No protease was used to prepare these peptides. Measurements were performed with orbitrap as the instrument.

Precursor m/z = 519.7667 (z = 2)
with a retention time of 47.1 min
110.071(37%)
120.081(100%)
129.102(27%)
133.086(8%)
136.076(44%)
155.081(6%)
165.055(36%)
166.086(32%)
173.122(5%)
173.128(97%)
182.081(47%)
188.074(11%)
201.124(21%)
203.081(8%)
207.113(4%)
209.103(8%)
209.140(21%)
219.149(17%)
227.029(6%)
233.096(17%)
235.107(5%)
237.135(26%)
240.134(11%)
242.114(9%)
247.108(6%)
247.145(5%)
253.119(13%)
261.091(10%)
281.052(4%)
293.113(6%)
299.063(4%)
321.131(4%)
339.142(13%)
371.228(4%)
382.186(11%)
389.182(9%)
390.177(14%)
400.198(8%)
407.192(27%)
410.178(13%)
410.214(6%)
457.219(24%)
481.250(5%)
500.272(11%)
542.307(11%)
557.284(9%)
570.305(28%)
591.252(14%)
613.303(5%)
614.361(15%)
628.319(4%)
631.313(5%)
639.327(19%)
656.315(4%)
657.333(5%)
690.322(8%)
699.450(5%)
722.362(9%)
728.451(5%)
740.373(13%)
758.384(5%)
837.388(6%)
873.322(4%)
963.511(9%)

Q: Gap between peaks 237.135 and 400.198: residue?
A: The distance between the peaks is 163.063, which fits the residue mass of tyrosine (Y), 163.063.

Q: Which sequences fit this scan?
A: HVYGLSTVY, probability 0.99

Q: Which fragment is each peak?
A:
- 182.081: y1
- 136.076: imm Y
- 110.071: imm H
- 570.305: b5
- 237.135: b2
- 457.219: b4
- 209.140: a2
- 740.373: b7-H2O
- 542.307: a5
- 382.186: b3-H2O
- 400.198: b3
- 657.333: b6
- 758.384: b7
Likely co-fragmented peptide: SLFVSNHAY (2+), giving b2 201.124, y2 253.119, y3 390.177, y5 591.252, y6 690.322, y7 837.388